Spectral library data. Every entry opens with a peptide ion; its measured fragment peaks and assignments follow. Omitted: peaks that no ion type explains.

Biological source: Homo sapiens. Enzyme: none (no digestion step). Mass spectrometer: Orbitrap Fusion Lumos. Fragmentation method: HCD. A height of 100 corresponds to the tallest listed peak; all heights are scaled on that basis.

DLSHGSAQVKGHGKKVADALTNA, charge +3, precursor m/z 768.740
187.071 : 25 = y2-NH3
201.123 : 36 = a2
204.097 : 40 = y2
216.098 : 29 = internal GSA
229.118 : 13 = b2
288.118 : 17 = y3-NH3
305.145 : 32 = y3
435.199 : 7 = b4-H2O
453.209 : 17 = b4
609.304 : 8 = b12++
757.394 : 41 = b15-NH3++
762.734 : 15 = p-H2O+++
763.066 : 65 = p-NH3+++
763.399 : 100 = p-NH3+++ iso1
796.357 : 14 = b8
806.435 : 7 = b16-H2O++
889.481 : 7 = y18-NH3++
889.988 : 13 = y18-NH3++ iso1
895.427 : 22 = b9
908.479 : 20 = b18++
917.503 : 7 = y19-H2O++
917.992 : 15 = y19-NH3++
926.504 : 30 = y19++
943.992 : 36 = b19++
995.029 : 13 = y20++
1000.536 : 61 = b20++
1001.038 : 93 = b20++ iso1
1042.061 : 15 = b21-H2O++
1051.061 : 31 = b21++
1051.562 : 57 = b21++ iso1
1281.689 : 7 = y13
P(correct): 99%

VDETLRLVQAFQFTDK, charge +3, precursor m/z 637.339
120.081 : 31 = imm. F
129.102 : 26 = y1-H2O
147.112 : 12 = y1
187.107 : 32 = a2
215.102 : 39 = b2
244.128 : 12 = y2-H2O
363.185 : 9 = y3
510.254 : 18 = y4
783.934 : 24 = y13++
784.437 : 32 = y13++ iso1
785.381 : 14 = y6
827.460 : 15 = b7
839.948 : 17 = y14-NH3++
848.458 : 56 = y14++
848.957 : 89 = y14++ iso1
856.419 : 26 = y7
897.463 : 15 = y15-NH3++
905.968 : 65 = y15++
906.471 : 100 = y15++ iso1
926.530 : 15 = b8
984.479 : 20 = y8
P(correct): 99%

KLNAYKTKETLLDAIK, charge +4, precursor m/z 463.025
129.102 : 96 = y1-H2O
130.086 : 27 = y1-NH3
136.076 : 38 = imm. Y
147.113 : 46 = y1
187.071 : 8 = internal DA
225.160 : 6 = b2-NH3
228.134 : 7 = internal LN
229.118 : 10 = internal LD
242.186 : 9 = b2
260.196 : 24 = y2
280.175 : 8 = y5++
300.155 : 25 = internal LDA
331.233 : 34 = y3
339.202 : 11 = b3-NH3
410.240 : 34 = b7++
413.239 : 7 = internal LLDA
427.265 : 14 = b4
446.260 : 100 = y4
458.768 : 21 = p-NH3++++
459.018 : 23 = p-NH3++++ iso1
559.345 : 80 = y5
566.336 : 7 = y10++
580.325 : 7 = b10-H2O++
580.822 : 16 = b10-NH3++
589.332 : 16 = b10++
630.383 : 11 = y11++
636.870 : 7 = b11-H2O++
637.363 : 21 = b11-NH3++
645.874 : 25 = b11++
672.429 : 17 = y6
711.915 : 6 = y12++
759.928 : 8 = b13++
773.482 : 9 = y7
795.447 : 9 = b14++
902.517 : 7 = y8
P(correct): 99%

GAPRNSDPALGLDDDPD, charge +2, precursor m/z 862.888
213.087 : 3 = y2-H2O
231.097 : 100 = y2
286.139 : 4 = internal GLD
328.113 : 2 = y3-H2O
346.088 : 5 = internal DDD
346.124 : 10 = y3
382.219 : 3 = b4
399.223 : 1 = internal LGLD
401.166 : 3 = internal GLDD
433.709 : 1 = b9++
459.172 : 3 = internal LDDD
518.760 : 4 = b11++
570.262 : 6 = internal PRNSD
680.311 : 2 = b7-H2O
689.261 : 1 = y6
698.321 : 55 = b7
746.281 : 4 = y7
795.372 : 2 = b8
798.859 : 1 = y15++
838.416 : 5 = a9
859.365 : 4 = y8
866.412 : 20 = b9
951.500 : 11 = a10
979.494 : 32 = b10
1008.525 : 1 = a11
1027.453 : 6 = y10
1036.515 : 14 = b11
1121.601 : 7 = a12
1149.600 : 13 = b12
1264.632 : 8 = b13
1379.657 : 10 = b14
1476.669 : 3 = b15-H2O
1477.661 : 3 = b15-NH3
1494.682 : 61 = b15
P(correct): 99%

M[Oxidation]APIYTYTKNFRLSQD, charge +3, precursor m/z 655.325
120.080 : 6 = imm. F
134.045 : 2 = y1
136.075 : 14 = imm. Y
155.081 : 3 = b2-CH4SO
183.149 : 16 = internal PI-CO
191.085 : 70 = a2
201.123 : 2 = internal LS
211.144 : 12 = internal PI
219.079 : 25 = b2
374.207 : 5 = internal PIY
475.253 : 4 = internal PIYT
504.265 : 2 = y8++
554.789 : 2 = y9++
582.632 : 14 = y14+++
618.319 : 5 = y5
633.991 : 25 = p-CH4SO+++
636.322 : 3 = y10++
686.844 : 6 = y11++
759.373 : 4 = y12-H2O++
759.867 : 6 = y12-NH3++
765.387 : 8 = y6
768.377 : 36 = y12++
824.918 : 14 = y13++
864.440 : 6 = y14-H2O++
864.938 : 10 = y14-NH3++
873.445 : 100 = y14++
879.431 : 22 = y7
893.435 : 2 = b8-CH4SO
908.963 : 10 = y15++
1007.527 : 11 = y8
1108.573 : 14 = y9
1271.635 : 8 = y10
1372.683 : 10 = y11
1535.748 : 9 = y12
P(correct): 99%